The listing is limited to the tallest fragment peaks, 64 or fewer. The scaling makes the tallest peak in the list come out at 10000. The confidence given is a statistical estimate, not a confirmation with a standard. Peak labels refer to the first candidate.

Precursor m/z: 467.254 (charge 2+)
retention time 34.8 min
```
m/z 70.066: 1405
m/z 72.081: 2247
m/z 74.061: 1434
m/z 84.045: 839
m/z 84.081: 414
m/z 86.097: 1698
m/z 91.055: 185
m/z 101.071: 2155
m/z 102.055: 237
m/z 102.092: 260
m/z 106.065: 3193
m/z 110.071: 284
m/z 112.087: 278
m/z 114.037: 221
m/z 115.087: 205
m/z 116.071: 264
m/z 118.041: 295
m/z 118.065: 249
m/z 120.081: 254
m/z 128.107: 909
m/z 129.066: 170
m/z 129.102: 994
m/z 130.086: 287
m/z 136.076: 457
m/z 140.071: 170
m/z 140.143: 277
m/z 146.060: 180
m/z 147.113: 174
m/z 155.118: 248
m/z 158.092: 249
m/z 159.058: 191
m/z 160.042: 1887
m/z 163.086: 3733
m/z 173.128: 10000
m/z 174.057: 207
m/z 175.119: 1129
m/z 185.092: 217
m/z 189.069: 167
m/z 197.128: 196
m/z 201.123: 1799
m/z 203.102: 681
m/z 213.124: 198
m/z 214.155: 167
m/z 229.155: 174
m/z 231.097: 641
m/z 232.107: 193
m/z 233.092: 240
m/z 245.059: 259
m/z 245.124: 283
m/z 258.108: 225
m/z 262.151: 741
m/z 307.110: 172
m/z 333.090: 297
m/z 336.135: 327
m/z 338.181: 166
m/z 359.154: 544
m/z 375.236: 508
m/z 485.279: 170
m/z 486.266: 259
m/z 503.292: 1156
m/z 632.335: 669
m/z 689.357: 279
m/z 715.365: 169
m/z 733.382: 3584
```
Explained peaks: y1 +R = 175.12 | y2 +S = 262.15 | y3 +I = 375.24 | y4 +Q = 503.29 | y5 +E = 632.34 | y6 +T = 733.38 | b2 +TV = 201.12 | y1-NH3 = 158.09 | y2-NH3 = 245.12 | y4-H2O = 485.28 | y4-NH3 = 486.27 | y6-H2O = 715.37 | a1 = 74.06 | a2 = 173.13 | int. TE-CO = 203.10 | int. TE = 231.10 | int. EQ = 258.11 | int. TEQ = 359.15 | V immonium = 72.08 | E-H2O immonium = 84.05 | L/I immonium = 86.10 | Q immonium = 101.07 | E immonium = 102.06 | R-NH3 immonium = 112.09
Peptide candidates:
1. TVTEQISR | high
Share of listed intensity explained: 61%; Bonds covered: 6 of 7; Organism: Mycolicibacterium smegmatis; Residues the ladder does not order: T1-V2

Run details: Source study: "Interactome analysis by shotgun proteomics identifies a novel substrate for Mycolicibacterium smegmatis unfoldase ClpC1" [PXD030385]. The sample under study is from Mycolicibacterium smegmatis MC2 155. Sample details: strain: MC2155; treatment: anti-FLAG co-immunoprecipitation. The digestion used trypsin. Measurements were performed with Q Exactive as the instrument.